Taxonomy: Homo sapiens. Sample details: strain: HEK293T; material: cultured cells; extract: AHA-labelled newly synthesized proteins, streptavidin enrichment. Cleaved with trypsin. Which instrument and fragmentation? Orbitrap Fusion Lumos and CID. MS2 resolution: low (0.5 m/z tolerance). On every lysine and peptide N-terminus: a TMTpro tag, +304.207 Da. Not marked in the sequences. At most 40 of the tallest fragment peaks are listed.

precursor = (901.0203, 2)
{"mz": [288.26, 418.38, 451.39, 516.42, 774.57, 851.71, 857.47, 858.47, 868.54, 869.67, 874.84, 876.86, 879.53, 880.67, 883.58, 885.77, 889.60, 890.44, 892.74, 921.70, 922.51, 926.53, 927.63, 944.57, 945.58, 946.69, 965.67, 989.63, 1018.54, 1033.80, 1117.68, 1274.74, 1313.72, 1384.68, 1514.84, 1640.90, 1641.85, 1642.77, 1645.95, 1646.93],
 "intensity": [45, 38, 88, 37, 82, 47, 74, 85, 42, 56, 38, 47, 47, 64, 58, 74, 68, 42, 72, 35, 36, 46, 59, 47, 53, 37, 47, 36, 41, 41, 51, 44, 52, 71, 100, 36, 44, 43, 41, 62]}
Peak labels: y2 at 288.26, y4 at 516.42, y7 at 857.47, b1 at 418.38, b6 at 944.57
Proposed sequence: LALQTIPEDLDLR
Probability correct: 90%
PTMs: only the fixed ones; Chemical formula: C74[13C]7H138N18[15N]2O25; Monoisotopic mass: 1800.0318 Da; Share of listed intensity explained: 11%; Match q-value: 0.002; Order not fixed by the main ion series: A2-I6, P7-D9, L10-D11, L12-R13